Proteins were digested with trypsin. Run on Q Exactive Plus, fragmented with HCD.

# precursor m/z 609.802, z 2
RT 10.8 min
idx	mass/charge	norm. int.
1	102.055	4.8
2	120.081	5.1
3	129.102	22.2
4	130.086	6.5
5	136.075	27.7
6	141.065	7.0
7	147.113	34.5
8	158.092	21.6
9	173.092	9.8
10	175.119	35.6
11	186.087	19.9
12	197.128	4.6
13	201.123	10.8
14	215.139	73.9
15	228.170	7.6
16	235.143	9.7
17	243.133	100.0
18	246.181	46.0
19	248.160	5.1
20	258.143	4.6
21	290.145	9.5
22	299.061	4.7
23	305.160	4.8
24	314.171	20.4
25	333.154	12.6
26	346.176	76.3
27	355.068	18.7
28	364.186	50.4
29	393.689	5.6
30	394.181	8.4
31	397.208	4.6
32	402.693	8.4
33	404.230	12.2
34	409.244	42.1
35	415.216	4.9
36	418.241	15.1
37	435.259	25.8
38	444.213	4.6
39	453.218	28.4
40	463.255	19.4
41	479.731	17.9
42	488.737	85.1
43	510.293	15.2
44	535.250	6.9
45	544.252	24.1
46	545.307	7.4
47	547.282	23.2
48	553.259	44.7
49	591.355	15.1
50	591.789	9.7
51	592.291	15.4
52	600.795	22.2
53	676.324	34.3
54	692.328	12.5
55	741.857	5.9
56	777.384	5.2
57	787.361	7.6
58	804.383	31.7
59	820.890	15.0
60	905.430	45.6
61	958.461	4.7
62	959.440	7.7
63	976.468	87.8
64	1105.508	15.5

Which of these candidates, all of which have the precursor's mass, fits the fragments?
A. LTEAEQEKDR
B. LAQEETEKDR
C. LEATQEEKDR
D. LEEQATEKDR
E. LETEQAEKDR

LEATQEEKDR, listed as C.

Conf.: 99%
What each peak is: 175.119 [y1], 290.145 [y2], 418.241 [y3], 547.282 [y4], 676.324 [y5], 804.383 [y6], 402.693 [y6^2], 905.430 [y7], 453.218 [y7^2], 976.468 [y8], 488.737 [y8^2], 1105.508 [y9], 553.259 [y9^2], 243.133 [b2], 314.171 [b3], 415.216 [b4], 158.092 [y1-17], 787.361 [y6-17], 393.689 [y6-18^2], 394.181 [y6-17^2], 444.213 [y7-18^2], 958.461 [y8-18], 959.440 [y8-17], 479.731 [y8-18^2], 544.252 [y9-18^2], 397.208 [b4-18], 215.139 [a2], 600.795 [parent-18^2], 173.092 [internal AT], 258.143 [internal EK], 102.055 [imm E]